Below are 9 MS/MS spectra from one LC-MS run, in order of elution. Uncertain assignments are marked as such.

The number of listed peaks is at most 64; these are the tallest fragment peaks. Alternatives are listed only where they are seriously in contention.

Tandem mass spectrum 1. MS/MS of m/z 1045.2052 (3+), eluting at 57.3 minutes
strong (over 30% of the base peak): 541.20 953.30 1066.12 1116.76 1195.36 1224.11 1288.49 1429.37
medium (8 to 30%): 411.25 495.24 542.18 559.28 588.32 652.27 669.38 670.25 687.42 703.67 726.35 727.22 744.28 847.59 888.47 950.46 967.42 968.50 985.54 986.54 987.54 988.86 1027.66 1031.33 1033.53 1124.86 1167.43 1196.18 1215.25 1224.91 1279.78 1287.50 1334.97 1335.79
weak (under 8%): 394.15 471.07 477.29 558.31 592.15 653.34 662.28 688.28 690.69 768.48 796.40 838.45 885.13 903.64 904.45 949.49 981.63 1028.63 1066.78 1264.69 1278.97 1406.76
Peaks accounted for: -
Peptide call: not identified
Precursor neutral mass: 3132.594 Da

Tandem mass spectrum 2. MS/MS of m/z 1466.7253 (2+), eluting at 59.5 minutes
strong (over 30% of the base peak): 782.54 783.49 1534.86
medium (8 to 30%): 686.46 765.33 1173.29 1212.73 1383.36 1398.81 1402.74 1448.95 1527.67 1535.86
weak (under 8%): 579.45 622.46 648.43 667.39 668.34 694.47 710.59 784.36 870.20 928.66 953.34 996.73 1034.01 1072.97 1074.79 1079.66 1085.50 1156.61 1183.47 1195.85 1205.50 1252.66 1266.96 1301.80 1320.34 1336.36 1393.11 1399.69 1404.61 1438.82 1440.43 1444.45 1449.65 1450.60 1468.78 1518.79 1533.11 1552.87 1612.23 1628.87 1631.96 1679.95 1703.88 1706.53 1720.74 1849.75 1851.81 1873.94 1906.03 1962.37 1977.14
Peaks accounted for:
* 686.46 = y6
* 1534.86 = y14
* 667.39 = b7
* 782.54 = b8
* 1212.73 = b12
* 1398.81 = b14
* 1631.96 = y15-H2O
* 579.45 = b6-NH3
* 765.33 = b8-NH3
* 783.49 = b8 iso1
* 1399.69 = b14 iso1
* 1535.86 = y14 iso1
Peptide call: RLGVIGAN(deam)GMIEADIYGNVNSTHVMGSR
Probability correct: 90%
Modified residues: deamidation on N8 | Precursor error: +1.0 ppm | Bond coverage: 5 of 27 | Precursor neutral mass: 2931.436 Da

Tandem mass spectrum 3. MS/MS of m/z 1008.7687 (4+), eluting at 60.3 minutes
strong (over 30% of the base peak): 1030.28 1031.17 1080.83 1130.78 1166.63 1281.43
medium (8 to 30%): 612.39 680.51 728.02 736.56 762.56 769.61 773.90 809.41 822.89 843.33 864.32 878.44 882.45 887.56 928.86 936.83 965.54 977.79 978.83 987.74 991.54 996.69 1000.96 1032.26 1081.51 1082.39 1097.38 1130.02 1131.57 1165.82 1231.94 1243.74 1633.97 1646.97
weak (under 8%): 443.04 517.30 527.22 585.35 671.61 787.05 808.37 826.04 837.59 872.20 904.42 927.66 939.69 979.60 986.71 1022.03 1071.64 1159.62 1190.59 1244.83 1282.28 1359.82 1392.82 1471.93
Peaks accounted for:
* 680.51 = y5
* 1030.28 = y17^2
* 1080.83 = y18^2
* 1165.82 = y20^2
* 769.61 = b7
* 1471.93 = b13
* 736.56 = b13^2
* 787.05 = b14^2
* 936.83 = b17^2
* 1071.64 = y18-H2O^2
* 927.66 = b17-H2O^2
Peptide call: IRQDNAAFLSQNITEAVTPTVPEGYVHVYHQYTIR selected as M+1
Probability correct: 50%
Also possible: IRQDNAAFLSQN(deam)ITEAVTPTVPEGYVHVYHQYTIR (15%); IRQDNAAFLSQ(deam)NITEAVTPTVPEGYVHVYHQYTIR (5%)
Precursor neutral mass: 4031.046 Da (M+1 peak)

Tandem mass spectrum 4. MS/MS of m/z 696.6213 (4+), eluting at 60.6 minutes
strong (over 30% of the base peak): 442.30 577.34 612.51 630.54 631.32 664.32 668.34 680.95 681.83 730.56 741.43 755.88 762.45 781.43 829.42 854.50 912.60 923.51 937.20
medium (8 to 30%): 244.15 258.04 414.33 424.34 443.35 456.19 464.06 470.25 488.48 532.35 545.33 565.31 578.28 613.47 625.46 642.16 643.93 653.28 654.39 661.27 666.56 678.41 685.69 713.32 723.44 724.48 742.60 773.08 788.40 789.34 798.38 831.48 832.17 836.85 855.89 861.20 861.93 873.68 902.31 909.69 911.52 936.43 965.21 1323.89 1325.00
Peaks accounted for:
* 244.15 = y2
* 829.42 = y7
* 532.35 = y9^2
* 630.54 = y11^2
* 680.95 = y12^2
* 730.56 = y13^2
* 831.48 = y15^2
* 936.43 = y17^2
* 965.21 = y18^2
* 643.93 = y18^3
* 781.43 = y22^3
* 258.04 = b3
* 442.30 = b5
* 612.51 = b7
* 741.43 = b8
* 854.50 = b9
* 911.52 = b10
* 762.45 = b16^2
* 424.34 = b5-H2O
* 723.44 = b8-H2O
* 414.33 = a5
* 443.35 = b5 iso1
* 613.47 = b7 iso1
* 742.60 = b8 iso1
Peptide call: SLGAIGLEIGPISDVTPVPHN(deam)GC(cam)RPPK selected as M+1
Probability correct: 80%
Precursor neutral mass: 2782.456 Da (M+1 peak)

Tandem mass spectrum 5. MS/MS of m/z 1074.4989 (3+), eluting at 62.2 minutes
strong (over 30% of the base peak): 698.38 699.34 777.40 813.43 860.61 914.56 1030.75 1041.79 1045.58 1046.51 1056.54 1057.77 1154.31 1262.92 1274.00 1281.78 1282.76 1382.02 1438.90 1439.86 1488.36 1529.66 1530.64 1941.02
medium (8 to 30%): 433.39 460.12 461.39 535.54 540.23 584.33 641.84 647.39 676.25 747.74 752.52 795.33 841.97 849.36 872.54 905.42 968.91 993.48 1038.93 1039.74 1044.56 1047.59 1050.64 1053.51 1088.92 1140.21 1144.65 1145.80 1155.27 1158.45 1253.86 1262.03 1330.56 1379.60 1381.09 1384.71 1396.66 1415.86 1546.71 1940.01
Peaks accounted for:
* 698.38 = y6
* 813.43 = y7
* 914.56 = y8
* 1045.58 = y9
* 1144.65 = y10
* 1281.78 = y11
* 1396.66 = y12
* 1041.79 = y18^2
* 1158.45 = y20^2
* 849.36 = y22^3
* 1330.56 = y23^2
* 1381.09 = y24^2
* 1438.90 = y25^2
* 1488.36 = y26^2
* 460.12 = b4
* 676.25 = b6
* 777.40 = b7
* 905.42 = b8
* 1529.66 = b13
* 1940.01 = b17
* 1038.93 = b18^2
* 1088.92 = b19^2
* 1154.31 = b20^2
* 1262.03 = b22^2
* 841.97 = b22^3
* 1415.86 = b25^2
* 1379.60 = y12-NH3
* 699.34 = y6 iso1
* 1046.51 = y9 iso1
* 1145.80 = y10 iso1
* 1282.76 = y11 iso1
* 1941.02 = b17 iso1
Peptide call: MNVDTDTQYAFSRPVVDHVMTN(deam)YSGMLK selected as M+1
Probability correct: 90%
Modified residues: deamidation on N22 | Bond coverage: 17 of 27 | Precursor neutral mass: 3220.475 Da (M+1 peak)

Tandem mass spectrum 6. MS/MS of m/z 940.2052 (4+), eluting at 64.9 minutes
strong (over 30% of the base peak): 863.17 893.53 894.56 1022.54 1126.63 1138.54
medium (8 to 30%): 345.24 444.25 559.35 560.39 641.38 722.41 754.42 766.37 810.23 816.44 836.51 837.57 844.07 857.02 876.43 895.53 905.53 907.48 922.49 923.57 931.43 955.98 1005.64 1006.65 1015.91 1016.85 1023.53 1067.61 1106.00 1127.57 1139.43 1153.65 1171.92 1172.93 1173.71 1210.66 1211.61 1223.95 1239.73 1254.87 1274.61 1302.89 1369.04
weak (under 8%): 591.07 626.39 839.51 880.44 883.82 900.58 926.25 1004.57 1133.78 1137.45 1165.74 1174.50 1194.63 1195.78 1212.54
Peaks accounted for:
* 345.24 = y3
* 444.25 = y4
* 559.35 = y5
* 722.41 = y6
* 836.51 = y7
* 893.53 = y8
* 1022.54 = y9
* 1153.65 = y10
* 1210.66 = y11
* 883.82 = y24^3
* 926.25 = y25^3
* 907.48 = b15^2
* 1223.95 = b21^2
* 1302.89 = b23^2
* 1138.54 = b30^3
* 876.43 = y8-NH3
* 1004.57 = y9-H2O
* 1133.78 = y21-H2O^2
* 560.39 = y5 iso1
* 894.56 = y8 iso1
* 1023.53 = y9 iso1
* 1211.61 = y11 iso1
Peptide call: TLDEYFPN(deam)KVHQQIVSEPFATTGMEGNYDVVAR selected as M+1
Probability correct: 50%
Also possible: TLDEYFPNKVHQ(deam)QIVSEPFATTGMEGNYDVVAR selected as M+1 (20%)
Precursor neutral mass: 3756.792 Da (M+1 peak)

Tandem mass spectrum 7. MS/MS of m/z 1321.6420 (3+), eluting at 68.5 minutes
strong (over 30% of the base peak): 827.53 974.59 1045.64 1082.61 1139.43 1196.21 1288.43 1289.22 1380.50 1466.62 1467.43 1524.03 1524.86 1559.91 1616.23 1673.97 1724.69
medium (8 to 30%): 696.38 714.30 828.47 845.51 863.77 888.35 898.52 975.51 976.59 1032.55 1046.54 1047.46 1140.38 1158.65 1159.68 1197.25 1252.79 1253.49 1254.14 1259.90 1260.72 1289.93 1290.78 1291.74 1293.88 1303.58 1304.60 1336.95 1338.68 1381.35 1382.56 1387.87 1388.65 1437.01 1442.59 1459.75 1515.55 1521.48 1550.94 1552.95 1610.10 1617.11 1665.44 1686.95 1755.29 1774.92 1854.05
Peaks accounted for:
* 1082.61 = y20^2
* 1253.49 = y23^2
* 1288.43 = y24^2
* 1380.50 = y26^2
* 1466.62 = y28^2
* 1524.03 = y29^2
* 1559.91 = y30^2
* 1616.23 = y31^2
* 1673.97 = y32^2
* 1724.69 = y33^2
* 1774.92 = y34^2
* 845.51 = b8
* 1387.87 = b14
* 1550.94 = y30-H2O^2
* 714.30 = b7-H2O
* 827.53 = b8-H2O
* 898.52 = b9-H2O
* 1139.43 = y21^2 or b23-H2O^2
Peptide call: IATETTDLADGDLAALNNSFGFGGHN(deam)VTLAFTN(deam)QHATR
Probability correct: 25%
Also possible: IATETTDLADGDLAALN(deam)NSFGFGGHN(deam)VTLAFTNQHATR (20%); IATETTDLADGDLAALNNSFGFGGHN(deam)VTLAFTNQ(deam)HATR (15%); IATETTDLADGDLAALNN(deam)SFGFGGHN(deam)VTLAFTNQHATR (10%)
Same sequence; the site is what is uncertain.
Precursor neutral mass: 3961.904 Da

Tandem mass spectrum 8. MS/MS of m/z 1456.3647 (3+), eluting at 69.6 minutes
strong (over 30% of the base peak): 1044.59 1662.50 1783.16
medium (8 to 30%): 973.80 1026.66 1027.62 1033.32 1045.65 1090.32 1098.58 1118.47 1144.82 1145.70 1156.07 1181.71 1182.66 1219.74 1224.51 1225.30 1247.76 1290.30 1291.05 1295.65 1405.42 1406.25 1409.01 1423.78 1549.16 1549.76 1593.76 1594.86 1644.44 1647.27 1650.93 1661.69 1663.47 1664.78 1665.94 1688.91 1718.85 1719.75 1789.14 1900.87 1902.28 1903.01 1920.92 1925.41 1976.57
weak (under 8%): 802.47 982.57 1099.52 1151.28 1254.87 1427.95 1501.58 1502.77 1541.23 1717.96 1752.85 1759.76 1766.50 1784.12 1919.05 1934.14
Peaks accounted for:
* 1295.65 = y11
* 1409.01 = y12
* 982.57 = y17^2
* 1549.16 = y28^2
* 1662.50 = y30^2
* 1718.85 = y31^2
* 1783.16 = y32^2
* 802.47 = b8
* 1044.59 = b10
* 1688.91 = b16
* 1919.05 = b18
* 1661.69 = b31^2
* 1026.66 = b10-H2O
* 1900.87 = b18-H2O
* 1033.32 = y18^2 or y28^3
* 1925.41 = y35^2 or b36^2
* 1027.62 = b10-H2O iso1
Peptide call: TTDVTGNIELPEGTEMVMPGDN(deam)TTMSVHLIHPVAMEEQ(deam)LK
Probability correct: 75%
Precursor neutral mass: 4366.072 Da

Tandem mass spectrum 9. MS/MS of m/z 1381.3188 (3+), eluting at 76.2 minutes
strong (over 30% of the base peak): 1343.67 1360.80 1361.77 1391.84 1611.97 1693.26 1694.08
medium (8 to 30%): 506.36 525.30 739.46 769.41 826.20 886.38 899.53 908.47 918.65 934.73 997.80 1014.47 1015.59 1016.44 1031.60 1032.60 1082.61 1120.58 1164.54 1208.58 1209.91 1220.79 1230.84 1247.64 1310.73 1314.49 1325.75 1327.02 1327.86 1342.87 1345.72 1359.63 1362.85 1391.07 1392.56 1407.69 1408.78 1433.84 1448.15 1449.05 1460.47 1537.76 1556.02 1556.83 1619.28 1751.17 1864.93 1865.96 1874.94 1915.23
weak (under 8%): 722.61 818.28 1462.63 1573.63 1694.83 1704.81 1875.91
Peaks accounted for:
* 506.36 = y4
* 908.47 = y7
* 1208.58 = y11
* 1408.78 = y13
* 1537.76 = y14
* 769.41 = y14^2
* 826.20 = y15^2
* 1120.58 = y20^2
* 1220.79 = y22^2
* 1314.49 = y24^2
* 1391.84 = y26^2
* 1448.15 = y27^2
* 1556.02 = y29^2
* 1693.26 = y31^2
* 1915.23 = y35^2
* 1032.60 = b9
* 1247.64 = b11
* 1360.80 = b12
* 739.46 = b7-H2O
* 886.38 = b8-H2O
* 1014.47 = b9-H2O
* 1015.59 = b9-NH3
* 1342.87 = b12-H2O or y25^2
* 1361.77 = b12 iso1
Peptide call: TLVN(deam)TNIFQSQIPGGMLSNMESQLEAQ(deam)GAGDRMDEVMK
Probability correct: 35%
Also possible: TLVNTN(deam)IFQSQIPGGMLSNMESQLEAQ(deam)GAGDRMDEVMK (30%)
Same sequence; the site is what is uncertain.
Precursor neutral mass: 4140.935 Da

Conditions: Sample origin: Cutibacterium granulosum DSM 20700. The peptides result from digestion with trypsin. Mass spectrometer Orbitrap Fusion Lumos, fragmentation CID. Low-resolution MS/MS; allow 0.5 m/z on fragment masses.